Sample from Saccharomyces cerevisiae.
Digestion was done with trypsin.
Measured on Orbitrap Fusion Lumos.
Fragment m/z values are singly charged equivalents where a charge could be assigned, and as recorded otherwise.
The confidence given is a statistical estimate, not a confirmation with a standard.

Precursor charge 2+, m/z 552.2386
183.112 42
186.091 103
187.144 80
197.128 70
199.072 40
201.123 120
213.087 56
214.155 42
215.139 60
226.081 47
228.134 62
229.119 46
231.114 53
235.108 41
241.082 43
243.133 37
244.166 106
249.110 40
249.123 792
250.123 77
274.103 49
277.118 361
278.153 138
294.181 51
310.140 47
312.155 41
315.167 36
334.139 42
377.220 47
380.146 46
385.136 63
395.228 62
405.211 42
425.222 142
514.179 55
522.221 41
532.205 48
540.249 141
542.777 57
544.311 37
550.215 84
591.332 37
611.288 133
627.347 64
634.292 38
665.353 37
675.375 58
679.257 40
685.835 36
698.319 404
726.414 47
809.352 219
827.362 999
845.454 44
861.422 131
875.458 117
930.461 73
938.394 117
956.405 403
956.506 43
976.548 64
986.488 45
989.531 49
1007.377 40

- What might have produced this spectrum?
  FEESADFMK
Confidence: 99%

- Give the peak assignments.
  y2 +MK 278.153, y3 +F 425.222, y4 +D 540.249, y5 +A 611.288, y6 +S 698.319, y7 +E 827.362, y8 +E 956.405, b2 +FE 277.118, b6 679.257, y7-H2O 809.352, y8-H2O 938.394, a2 249.123, internal SAD 274.103, internal ADF 334.139

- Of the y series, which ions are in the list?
  y2, y3, y4, y5, y6, y7 and y8.

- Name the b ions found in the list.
  b2 and b6.